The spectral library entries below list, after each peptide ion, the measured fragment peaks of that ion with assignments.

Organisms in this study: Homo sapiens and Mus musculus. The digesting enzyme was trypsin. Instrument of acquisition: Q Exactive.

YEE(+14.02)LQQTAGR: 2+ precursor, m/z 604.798
101.071	8	imm(Q)
102.055	14	imm(E)
110.071	31	?
113.180	4	?
116.070	30	?
120.081	6	?
129.102	37	?
130.086	6	?
136.075	100	imm(Y)
147.113	15	?
159.090	5	?
173.128	23	?
175.119	22	y1
176.021	6	?
178.053	29	?
183.149	4	?
201.123	5	?
210.025	19	?
211.143	5	?
226.120	5	?
229.154	7	?
232.139	8	y2
240.098	4	?
265.118	61	a2
293.112	76	b2
303.177	8	y3
375.006	7	?
377.063	20	?
393.019	21	?
404.225	21	y4
436.170	36	b3
465.700	7	?
532.284	31	y5
643.305	8	?
657.334	15	?
660.340	63	y6
756.395	6	y7-NH3
767.285	6	?
773.424	42	y7
805.432	47	?
829.406	8	?
916.487	48	y8
1045.516	8	y9
How sure: fairly high, 90%